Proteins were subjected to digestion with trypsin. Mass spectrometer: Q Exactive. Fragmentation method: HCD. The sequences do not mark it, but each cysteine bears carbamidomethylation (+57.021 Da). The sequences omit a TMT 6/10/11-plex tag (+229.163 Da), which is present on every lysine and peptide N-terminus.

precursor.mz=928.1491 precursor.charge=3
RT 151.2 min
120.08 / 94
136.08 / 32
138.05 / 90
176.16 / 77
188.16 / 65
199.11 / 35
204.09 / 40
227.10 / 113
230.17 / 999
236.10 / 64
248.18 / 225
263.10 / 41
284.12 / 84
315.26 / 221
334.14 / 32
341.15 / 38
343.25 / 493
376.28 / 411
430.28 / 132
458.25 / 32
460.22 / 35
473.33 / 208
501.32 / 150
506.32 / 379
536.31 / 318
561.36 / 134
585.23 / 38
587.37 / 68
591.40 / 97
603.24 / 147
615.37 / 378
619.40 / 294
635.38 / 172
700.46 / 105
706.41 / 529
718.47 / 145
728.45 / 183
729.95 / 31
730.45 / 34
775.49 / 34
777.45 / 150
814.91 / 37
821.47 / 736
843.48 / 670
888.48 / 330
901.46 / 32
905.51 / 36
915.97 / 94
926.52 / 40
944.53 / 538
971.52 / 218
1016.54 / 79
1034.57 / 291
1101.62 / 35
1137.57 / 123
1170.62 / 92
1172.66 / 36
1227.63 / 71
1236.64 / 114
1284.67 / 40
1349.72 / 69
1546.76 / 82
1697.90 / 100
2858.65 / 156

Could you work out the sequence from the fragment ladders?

At charge 3+, a precursor m/z of 928.1491 gives a neutral mass of 2781.425 Da.

The y-ion series, read from the C-terminus, with a start of 19.018 (water plus a proton):
y1 376.28: +357.26 = K(+229.16)
y2 536.31: +160.03 = C(+57.02)
y3 635.38: +99.07 = V
y4 706.41: +71.03 = A
y5 777.45: +71.04 = A
y6 905.51: +128.06 = Q
Mass difference, last y ion to MH+: 1876.92 = an unassigned stretch

b series from the N-terminal end, starting value H+ (1.007):
b1 343.25: +342.24 = L/I with the terminal +229.16
b2 430.28: +87.03 = S
b3 501.32: +71.04 = A
b4 615.37: +114.05 = N
b5 728.45: +113.08 = L/I
b6 843.48: +115.03 = D
b7 944.53: +101.05 = T
b9 1170.62: +226.09 = possibly E + P (order not shown)
b10 1227.63: +57.01 = G
b11 1284.67: +57.04 = G
b13 1546.76: +262.09 = possibly D + F, or M + M (order not shown)

The complement of y 905.51 lies 331.17 from b 1546.76: an unassigned stretch

What the steps support is LSANLDT(226.09 Da)GG(262.09 Da)(331.17 Da)QAAVCK; they leave the rest open. L is written for L/I.

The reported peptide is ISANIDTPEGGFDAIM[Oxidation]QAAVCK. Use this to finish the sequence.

PE weighs 226.095, for the gap of 226.09.
FD weighs 262.095, for the gap of 262.09.
AIM[Oxidation] weighs 331.157, for the gap of 331.17.
Whole peptide: calculated 2781.408 Da, measured 2781.425.

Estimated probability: 90%
Annotation:
immonium F: 120.08
internal TP: 199.11
internal PE: 227.10
tag ion: 230.17
internal FD: 263.10
internal PEG: 284.12
a(1): 315.26
internal FDA: 334.14
internal PEGG: 341.15
b(1): 343.25
y(1): 376.28
b(2): 430.28
a(3): 473.33
b(3): 501.32
y(2): 536.31
a(4): 587.37
internal PEGGFD: 603.24
b(4): 615.37
y(3): 635.38
a(5): 700.46
y(4): 706.41
b(5): 728.45
y(5): 777.45
b(6): 843.48
y(6)-17: 888.48
y(6): 905.51
b(7)-18: 926.52
b(7): 944.53
y(8)-64: 1101.62
b(9): 1170.62
b(10): 1227.63
b(11): 1284.67
b(13): 1546.76